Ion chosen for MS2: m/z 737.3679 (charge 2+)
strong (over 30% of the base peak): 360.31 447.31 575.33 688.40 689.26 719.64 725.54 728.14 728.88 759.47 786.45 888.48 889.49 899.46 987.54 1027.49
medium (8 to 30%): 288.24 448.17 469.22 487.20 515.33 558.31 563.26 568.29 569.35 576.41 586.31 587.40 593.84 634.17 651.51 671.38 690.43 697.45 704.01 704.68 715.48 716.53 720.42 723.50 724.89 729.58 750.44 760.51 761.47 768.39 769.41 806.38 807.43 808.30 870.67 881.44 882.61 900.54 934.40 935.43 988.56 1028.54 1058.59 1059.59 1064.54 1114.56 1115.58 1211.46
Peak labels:
m/z 360.31: y3
m/z 447.31: y4
m/z 575.33: y5
m/z 688.40: y6
m/z 759.47: y7
m/z 888.48: y8
m/z 987.54: y9
m/z 1058.59: y10
m/z 593.84: y11²⁺
m/z 651.51: y12²⁺
m/z 288.24: b3
m/z 487.20: b5
m/z 586.31: b6
m/z 715.48: b7
m/z 786.45: b8
m/z 899.46: b9
m/z 1027.49: b10
m/z 1114.56: b11
m/z 671.38: y6-NH3
m/z 469.22: b5-H2O
m/z 568.29: b6-H2O
m/z 768.39: b8-H2O
m/z 881.44: b9-H2O
m/z 558.31: a6 or y5-NH3
m/z 728.14: p-H2O²⁺
m/z 448.17: y4 iso1
m/z 576.41: y5 iso1
m/z 587.40: b6 iso1
m/z 760.51: y7 iso1
m/z 882.61: b9-H2O iso1
m/z 889.49: y8 iso1
m/z 900.54: b9 iso1
m/z 988.56: y9 iso1
m/z 1028.54: b10 iso1
m/z 1059.59: y10 iso1
m/z 1115.58: b11 iso1
Likeliest peptide: TADQAVEAIQSGQR [near certain, 99%]
Monoisotopic mass: 1472.7219 Da; Mass error: -0.5 ppm; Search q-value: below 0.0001; Organism: Magallana gigas; Observed mass: 1472.721 Da; Stretches of unproven order: T1-A2, G12-R14

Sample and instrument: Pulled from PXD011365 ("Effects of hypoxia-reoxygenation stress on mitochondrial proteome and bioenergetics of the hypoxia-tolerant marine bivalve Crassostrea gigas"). The sample originates from Magallana gigas. enzyme=trypsin. The fragment scans are low resolution (about ±0.5 m/z).